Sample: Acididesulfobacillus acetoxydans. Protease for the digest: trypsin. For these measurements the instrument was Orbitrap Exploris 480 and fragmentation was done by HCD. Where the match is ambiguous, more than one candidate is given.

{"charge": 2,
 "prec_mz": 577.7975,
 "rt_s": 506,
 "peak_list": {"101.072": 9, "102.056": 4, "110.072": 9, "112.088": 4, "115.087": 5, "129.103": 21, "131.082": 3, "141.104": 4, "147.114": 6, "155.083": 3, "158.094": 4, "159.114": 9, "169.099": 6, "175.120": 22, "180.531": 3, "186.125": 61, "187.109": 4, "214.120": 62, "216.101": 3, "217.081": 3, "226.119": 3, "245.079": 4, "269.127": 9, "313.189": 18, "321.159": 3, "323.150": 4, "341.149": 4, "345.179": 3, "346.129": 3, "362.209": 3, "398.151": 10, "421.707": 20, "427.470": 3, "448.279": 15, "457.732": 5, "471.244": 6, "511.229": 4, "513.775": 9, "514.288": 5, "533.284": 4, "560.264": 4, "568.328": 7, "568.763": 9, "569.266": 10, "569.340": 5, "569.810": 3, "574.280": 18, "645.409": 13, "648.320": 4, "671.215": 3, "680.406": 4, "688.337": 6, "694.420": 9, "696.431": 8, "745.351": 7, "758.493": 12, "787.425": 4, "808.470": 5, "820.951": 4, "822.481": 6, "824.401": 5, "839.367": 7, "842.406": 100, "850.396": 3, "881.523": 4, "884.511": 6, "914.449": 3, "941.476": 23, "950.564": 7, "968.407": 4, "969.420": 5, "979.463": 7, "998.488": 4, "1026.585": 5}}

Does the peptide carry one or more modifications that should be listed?
Modifications to report: none.

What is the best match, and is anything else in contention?
1. NVVPGNPDQSK (confidence 99%)

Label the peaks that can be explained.
imm Q at 101.072, y1-H2O+ at 129.103, y1+ at 147.114, int. PG at 155.083, a2+ at 186.125, b2+ at 214.120, int. QS at 216.101, int. PGN at 269.127, b3+ at 313.189, int. PDQ at 341.149, y3-NH3+ at 345.179, y3+ at 362.209, y8++ at 421.707, y9++ at 471.244, y5+ at 574.280, y6+ at 688.337, y7+ at 745.351, y8-H2O+ at 824.401, y8+ at 842.406, y9+ at 941.476

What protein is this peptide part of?
Cytochrome b6 (DEACI_0719, A0A8S0X3G3), residues 401 to 411.